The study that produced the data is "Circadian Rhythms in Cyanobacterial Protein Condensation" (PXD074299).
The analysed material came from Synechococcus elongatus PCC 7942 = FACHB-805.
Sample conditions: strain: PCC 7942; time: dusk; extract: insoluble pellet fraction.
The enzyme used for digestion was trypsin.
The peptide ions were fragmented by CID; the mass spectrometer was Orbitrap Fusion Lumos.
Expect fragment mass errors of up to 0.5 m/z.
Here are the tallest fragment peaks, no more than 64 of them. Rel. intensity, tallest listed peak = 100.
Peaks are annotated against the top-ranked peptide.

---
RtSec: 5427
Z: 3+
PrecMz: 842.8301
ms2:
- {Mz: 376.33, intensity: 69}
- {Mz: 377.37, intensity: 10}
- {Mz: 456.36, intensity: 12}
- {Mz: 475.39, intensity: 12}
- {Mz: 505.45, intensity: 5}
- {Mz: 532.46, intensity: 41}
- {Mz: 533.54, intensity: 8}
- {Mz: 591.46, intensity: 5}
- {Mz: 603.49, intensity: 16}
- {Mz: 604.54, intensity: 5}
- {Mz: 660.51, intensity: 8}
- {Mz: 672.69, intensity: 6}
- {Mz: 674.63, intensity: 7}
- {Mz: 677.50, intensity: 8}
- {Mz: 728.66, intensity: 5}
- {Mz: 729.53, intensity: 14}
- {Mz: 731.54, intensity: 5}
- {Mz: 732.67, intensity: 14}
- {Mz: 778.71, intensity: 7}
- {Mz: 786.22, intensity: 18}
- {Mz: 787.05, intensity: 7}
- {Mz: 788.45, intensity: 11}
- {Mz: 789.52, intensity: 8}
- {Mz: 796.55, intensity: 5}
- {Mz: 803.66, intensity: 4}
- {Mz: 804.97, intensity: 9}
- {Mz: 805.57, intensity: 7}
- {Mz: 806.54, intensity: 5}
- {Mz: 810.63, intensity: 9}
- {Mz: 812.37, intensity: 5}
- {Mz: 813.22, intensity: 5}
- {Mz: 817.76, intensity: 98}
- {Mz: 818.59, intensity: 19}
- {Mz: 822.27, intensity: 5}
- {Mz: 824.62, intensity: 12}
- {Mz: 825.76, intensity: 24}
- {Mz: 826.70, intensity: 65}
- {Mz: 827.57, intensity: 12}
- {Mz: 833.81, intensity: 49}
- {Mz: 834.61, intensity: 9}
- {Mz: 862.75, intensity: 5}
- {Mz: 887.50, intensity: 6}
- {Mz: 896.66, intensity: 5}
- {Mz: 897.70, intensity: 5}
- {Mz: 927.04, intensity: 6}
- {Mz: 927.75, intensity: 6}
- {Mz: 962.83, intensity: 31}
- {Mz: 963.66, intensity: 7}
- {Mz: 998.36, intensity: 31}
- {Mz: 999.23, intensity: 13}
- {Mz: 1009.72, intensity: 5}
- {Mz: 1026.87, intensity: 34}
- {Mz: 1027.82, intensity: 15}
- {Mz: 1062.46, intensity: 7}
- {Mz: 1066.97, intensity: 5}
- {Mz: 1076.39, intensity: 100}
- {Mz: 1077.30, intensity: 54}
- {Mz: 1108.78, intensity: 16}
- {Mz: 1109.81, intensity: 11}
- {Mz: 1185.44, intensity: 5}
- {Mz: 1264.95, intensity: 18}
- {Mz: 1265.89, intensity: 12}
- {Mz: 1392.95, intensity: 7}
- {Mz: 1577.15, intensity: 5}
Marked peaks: 376.33 is y1 +K[TMT6plex] | 475.39 is y2 +V | 532.46 is y3 +G | 603.49 is y4 +A | 674.63 is y5 +A | 803.66 is y6 +E | 456.36 is b2 +[TMT6plex]-LL | 896.66 is b6 | 1009.72 is b7 +L | 1108.78 is b8 +V | 1264.95 is b10 +GV | 1392.95 is b11 +Q | 732.67 is b12^2 +A | 1577.15 is b13 +L | 862.75 is b14^2 +M[Oxidation] | 927.04 is b15^2 +E | 962.83 is b16^2 +A | 998.36 is b17^2 +A | 1026.87 is b18^2 +G | 1076.39 is b19^2 +V | 377.37 is y1 13C | 533.54 is y3 13C | 604.54 is y4 13C | 1109.81 is b8 13C | 1265.89 is b10 13C
ID: [TMT6plex]-LLPQSQLVGVQALM[Oxidation]EAAGVK[TMT6plex]
Confidence: very high, 99%
Mods: a TMT 6/10/11-plex tag on the N-terminus, oxidation on M14 and a TMT 6/10/11-plex tag on K20; Formula: C107[13C]8H198N26[15N]2O32S; Precursor mass error: +1.1 ppm; Matched intensity: 46%; Bonds covered: 14 of 19; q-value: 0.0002